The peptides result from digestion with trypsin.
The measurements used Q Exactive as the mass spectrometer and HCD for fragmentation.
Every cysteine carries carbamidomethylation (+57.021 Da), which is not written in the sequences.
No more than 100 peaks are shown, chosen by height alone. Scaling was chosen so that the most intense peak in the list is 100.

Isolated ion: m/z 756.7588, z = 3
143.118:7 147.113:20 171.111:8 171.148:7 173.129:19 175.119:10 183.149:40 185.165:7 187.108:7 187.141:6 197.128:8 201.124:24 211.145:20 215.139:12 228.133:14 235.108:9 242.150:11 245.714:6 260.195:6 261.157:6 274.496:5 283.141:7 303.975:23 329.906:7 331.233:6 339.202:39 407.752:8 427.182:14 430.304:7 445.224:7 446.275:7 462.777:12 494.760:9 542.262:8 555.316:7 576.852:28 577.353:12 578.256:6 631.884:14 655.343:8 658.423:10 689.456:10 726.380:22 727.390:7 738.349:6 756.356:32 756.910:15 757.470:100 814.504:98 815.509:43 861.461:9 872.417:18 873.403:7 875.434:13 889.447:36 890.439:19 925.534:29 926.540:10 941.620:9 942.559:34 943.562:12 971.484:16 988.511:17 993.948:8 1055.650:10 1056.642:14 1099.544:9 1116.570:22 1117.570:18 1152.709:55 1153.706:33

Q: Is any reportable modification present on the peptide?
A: No.

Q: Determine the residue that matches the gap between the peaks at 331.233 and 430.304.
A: The residue mass of valine (V) is 99.068, which matches the gap of 99.071.

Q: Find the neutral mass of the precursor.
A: Mass (neutral) 2267.255 Da, computed as (m/z − 1.00728) × 3.

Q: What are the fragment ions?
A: 147.113 y1, 260.195 y2, 331.233 y3, 430.304 y4, 814.504 y8, 407.752 y8++, 942.559 y9, 1055.650 y10, 1152.709 y11, 576.852 y11++, 171.111 b2, 655.343 b6, 726.380 b7, 889.447 b8, 988.511 b9, 1116.570 b10, 925.534 y9-NH3, 462.777 y9-H2O++, 631.884 y12-H2O++, 872.417 b8-NH3, 971.484 b9-NH3, 1099.544 b10-NH3, 143.118 a2, 173.129 int(SL-CO), 183.149 int(PI-CO), 201.124 int(SL), 211.145 int(PI), 228.133 int(VQ), 235.108 int(AY), 242.150 int(LQ), 339.202 int(QPI), 555.316 int(PSSLVA), 577.353 y11++ 13C, 815.509 y8 13C, 926.540 y9-NH3 13C, 943.562 y9 13C, 1117.570 b10 13C, 1153.706 y11 13C

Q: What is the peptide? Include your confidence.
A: IGLQNEAYVQPIQPSSLVALK
How sure: 0.99

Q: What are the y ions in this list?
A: y1, y2, y3, y4, y8, y9, y10 and y11.